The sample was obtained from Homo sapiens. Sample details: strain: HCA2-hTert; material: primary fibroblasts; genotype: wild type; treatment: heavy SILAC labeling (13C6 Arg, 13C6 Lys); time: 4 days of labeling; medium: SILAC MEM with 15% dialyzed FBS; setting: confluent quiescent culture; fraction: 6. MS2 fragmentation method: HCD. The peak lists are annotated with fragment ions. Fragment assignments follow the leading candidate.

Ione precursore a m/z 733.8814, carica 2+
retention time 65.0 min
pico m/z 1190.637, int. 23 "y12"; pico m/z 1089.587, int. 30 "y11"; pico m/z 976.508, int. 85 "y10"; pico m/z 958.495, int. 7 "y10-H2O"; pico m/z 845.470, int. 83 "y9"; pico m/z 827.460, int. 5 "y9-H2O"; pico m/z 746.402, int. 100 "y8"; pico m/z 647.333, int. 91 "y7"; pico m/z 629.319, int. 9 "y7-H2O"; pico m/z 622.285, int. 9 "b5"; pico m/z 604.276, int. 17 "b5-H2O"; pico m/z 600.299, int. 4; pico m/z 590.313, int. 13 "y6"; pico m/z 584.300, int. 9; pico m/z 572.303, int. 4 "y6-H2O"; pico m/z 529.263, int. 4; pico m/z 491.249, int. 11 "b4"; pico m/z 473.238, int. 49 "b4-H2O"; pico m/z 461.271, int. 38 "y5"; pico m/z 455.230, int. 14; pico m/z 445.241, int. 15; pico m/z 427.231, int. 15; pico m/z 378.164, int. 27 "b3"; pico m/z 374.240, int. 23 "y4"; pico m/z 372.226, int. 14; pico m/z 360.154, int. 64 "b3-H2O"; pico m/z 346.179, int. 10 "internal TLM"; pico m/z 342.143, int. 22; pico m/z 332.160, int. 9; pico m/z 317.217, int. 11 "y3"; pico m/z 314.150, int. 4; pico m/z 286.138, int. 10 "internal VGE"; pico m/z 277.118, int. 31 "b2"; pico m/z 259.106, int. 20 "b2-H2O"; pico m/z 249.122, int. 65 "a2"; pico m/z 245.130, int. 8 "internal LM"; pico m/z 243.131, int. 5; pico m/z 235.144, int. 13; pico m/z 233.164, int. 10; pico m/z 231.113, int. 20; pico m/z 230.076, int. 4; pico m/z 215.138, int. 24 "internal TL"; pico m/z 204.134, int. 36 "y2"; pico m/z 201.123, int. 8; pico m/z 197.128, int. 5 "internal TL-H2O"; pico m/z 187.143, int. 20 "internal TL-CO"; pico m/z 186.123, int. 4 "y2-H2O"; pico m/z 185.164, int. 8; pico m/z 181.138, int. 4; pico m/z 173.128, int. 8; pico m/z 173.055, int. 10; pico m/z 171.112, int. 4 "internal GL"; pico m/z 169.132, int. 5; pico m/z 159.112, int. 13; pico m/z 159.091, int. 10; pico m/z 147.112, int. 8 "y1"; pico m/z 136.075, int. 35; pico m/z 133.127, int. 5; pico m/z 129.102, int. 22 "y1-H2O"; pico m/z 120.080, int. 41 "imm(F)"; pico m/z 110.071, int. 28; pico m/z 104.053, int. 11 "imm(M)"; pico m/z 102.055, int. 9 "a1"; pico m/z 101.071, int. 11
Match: EFTLMVVGESGLGK 0.99
Chemical formula: C65H107N15O21S | Monoisotopic mass: 1465.7487 Da | Precursor mass error: -0.3 ppm | Intensity explained: 77% | Bond coverage: 12 of 13 | Measured neutral mass: 1465.748 Da | Residues the ladder does not order: E1-F2